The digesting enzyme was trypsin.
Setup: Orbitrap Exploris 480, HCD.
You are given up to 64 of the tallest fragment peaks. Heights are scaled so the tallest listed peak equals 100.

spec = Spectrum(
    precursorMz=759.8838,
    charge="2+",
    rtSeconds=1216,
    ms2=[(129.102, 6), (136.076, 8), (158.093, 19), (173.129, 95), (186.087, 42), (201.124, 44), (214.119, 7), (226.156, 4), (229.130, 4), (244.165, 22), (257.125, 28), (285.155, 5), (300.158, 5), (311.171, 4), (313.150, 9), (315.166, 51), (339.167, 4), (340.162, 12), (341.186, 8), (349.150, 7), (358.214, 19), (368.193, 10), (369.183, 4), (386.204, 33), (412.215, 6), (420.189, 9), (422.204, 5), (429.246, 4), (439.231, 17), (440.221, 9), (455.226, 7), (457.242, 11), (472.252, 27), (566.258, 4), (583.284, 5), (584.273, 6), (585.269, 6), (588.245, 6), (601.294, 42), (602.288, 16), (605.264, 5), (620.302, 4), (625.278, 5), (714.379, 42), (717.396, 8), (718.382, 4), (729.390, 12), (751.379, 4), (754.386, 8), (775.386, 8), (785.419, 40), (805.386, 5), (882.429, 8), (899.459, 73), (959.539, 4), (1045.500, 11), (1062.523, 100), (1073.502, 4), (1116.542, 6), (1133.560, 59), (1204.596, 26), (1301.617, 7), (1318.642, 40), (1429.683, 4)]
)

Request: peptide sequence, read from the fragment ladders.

A precursor at m/z 759.8838 with charge 2+ means a neutral mass of 1517.753 Da.

y ladder as read from the C-terminus, with water plus a proton (19.018) as the base:
y2 244.165: +225.147 = possibly K + P
y4 472.252: +228.087 = possibly M + P, or N + N
y5 601.294: +129.042 = E
y6 714.379: +113.085 = L/I
y7 785.419: +71.040 = A
y8 899.459: +114.040 = N
y9 1062.523: +163.064 = Y
y10 1133.560: +71.037 = A
y11 1204.596: +71.036 = A
y12 1318.642: +114.046 = N
Delta mass, final y ion to intact peptide (MH+): 200.12 = possibly L/I + S, or T + V

The b series is read from the N-terminus and starts from a proton (1.007):
b2 201.124: +200.117 = possibly L/I + S, or T + V
b3 315.166: +114.042 = N
b4 386.204: +71.038 = A
b5 457.242: +71.038 = A
b6 620.302: +163.060 = Y
b8 805.386: +185.084 = possibly A + N, or G + Q

Partial sequence: (200.117 Da)NAAYNALE(228.087 Da)(225.147 Da). Leu and Ile weigh the same, so both are written L.

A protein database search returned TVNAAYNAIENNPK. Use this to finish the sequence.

TV weighs 200.116, for the gap of 200.117.
NN weighs 228.086, for the gap of 228.087.
PK weighs 225.148, for the gap of 225.147.
The whole peptide comes to 1517.747 Da, against 1517.753 measured.

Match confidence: 99%
Interpreted peaks: {"129.10": "y1-H2O+", "136.08": "Imm-Y", "158.09": "internal NA-CO", "173.13": "a2+", "186.09": "internal NA", "201.12": "b2+", "214.12": "internal VN", "226.16": "y2-H2O+", "244.17": "y2+", "257.13": "internal NAA", "285.16": "internal VNA", "315.17": "b3+", "341.19": "y3-NH3+", "349.15": "internal AYN", "368.19": "b4-H2O+", "386.20": "b4+", "420.19": "internal NAAY", "429.25": "a5+", "439.23": "b5-H2O+", "455.23": "y4-NH3+", "457.24": "b5+", "472.25": "y4+", "583.28": "y5-H2O+", "584.27": "y5-NH3+", "601.29": "y5+", "602.29": "b6-H2O+", "620.30": "b6+", "714.38": "y6+", "785.42": "y7+", "805.39": "b8+", "882.43": "y8-NH3+", "899.46": "y8+", "1045.50": "y9-NH3+", "1062.52": "y9+", "1116.54": "y10-NH3+", "1133.56": "y10+", "1204.60": "y11+", "1301.62": "y12-NH3+", "1318.64": "y12+"}